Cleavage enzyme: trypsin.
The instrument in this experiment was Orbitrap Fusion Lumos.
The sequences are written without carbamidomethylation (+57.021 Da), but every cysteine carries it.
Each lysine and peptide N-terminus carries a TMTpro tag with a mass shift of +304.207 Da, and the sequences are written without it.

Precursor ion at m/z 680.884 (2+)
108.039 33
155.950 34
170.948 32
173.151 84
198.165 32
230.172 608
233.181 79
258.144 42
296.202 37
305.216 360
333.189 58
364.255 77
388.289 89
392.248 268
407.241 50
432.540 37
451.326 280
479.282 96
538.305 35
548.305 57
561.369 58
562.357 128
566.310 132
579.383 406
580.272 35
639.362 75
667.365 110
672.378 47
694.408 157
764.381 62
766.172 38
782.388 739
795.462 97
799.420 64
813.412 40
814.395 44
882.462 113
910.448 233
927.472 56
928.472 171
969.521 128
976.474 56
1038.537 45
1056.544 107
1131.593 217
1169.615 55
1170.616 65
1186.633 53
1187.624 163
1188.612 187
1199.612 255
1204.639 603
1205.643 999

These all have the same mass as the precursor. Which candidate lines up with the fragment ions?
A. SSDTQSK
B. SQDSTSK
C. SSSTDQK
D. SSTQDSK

Choose C, SSSTDQK.

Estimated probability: 99%
What each peak is:
whole tag	305.216
a1	364.255
b1	392.248
y1	451.326
b2	479.282
b3-H2O	548.305
y2-H2O	561.369
y2-NH3	562.357
b3	566.310
y2	579.383
a4	639.362
b4	667.365
precursor-NH3++	672.378
y3	694.408
b5-H2O	764.381
b5	782.388
y4	795.462
b6	910.448
y6	969.521